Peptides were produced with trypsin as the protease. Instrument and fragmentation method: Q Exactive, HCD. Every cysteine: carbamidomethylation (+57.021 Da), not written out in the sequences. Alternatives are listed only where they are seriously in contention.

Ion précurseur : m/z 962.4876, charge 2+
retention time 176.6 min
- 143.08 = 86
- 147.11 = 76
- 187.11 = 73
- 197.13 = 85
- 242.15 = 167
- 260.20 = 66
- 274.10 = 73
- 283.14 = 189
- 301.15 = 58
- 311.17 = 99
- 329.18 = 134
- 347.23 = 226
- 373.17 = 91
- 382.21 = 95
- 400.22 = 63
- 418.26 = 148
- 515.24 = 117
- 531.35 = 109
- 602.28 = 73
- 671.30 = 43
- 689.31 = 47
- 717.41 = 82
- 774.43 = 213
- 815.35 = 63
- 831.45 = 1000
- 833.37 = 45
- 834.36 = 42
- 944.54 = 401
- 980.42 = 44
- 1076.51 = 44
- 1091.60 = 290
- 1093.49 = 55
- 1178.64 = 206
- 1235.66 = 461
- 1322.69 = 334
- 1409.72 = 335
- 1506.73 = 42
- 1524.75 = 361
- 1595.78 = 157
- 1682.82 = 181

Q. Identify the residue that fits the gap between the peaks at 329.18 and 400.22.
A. A gap of 71.04 fits alanine (A), residue mass 71.04.

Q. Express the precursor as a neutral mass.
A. Evaluating 2 × (m/z − 1.00728) gives 1922.961 Da.

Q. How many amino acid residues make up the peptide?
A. It contains 21 residues.

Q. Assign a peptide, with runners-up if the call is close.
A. AAVSADSSGSFIGGGELASLK (0.99)

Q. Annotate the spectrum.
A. 147.11 -> y(1), 260.20 -> y(2), 347.23 -> y(3), 418.26 -> y(4), 531.35 -> y(5), 717.41 -> y(7), 774.43 -> y(8), 831.45 -> y(9), 944.54 -> y(10), 1091.60 -> y(11), 1178.64 -> y(12), 1235.66 -> y(13), 1322.69 -> y(14), 1409.72 -> y(15), 1524.75 -> y(16), 1595.78 -> y(17), 1682.82 -> y(18), 143.08 -> b(2), 242.15 -> b(3), 329.18 -> b(4), 400.22 -> b(5), 515.24 -> b(6), 602.28 -> b(7), 689.31 -> b(8), 980.42 -> b(11), 311.17 -> b(4)-H2O, 382.21 -> b(5)-H2O, 671.30 -> b(8)-H2O, 815.35 -> b(10)-H2O, 187.11 -> internal VS, 274.10 -> internal SAD, 373.17 -> internal VSAD

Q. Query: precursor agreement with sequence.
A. A theoretical m/z of 962.4865 puts the error at +1.1 ppm.

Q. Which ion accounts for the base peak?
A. m/z: 831.45 | Ion: y(9) | Description: the last 9 residues (GGGELASLK), charge 1+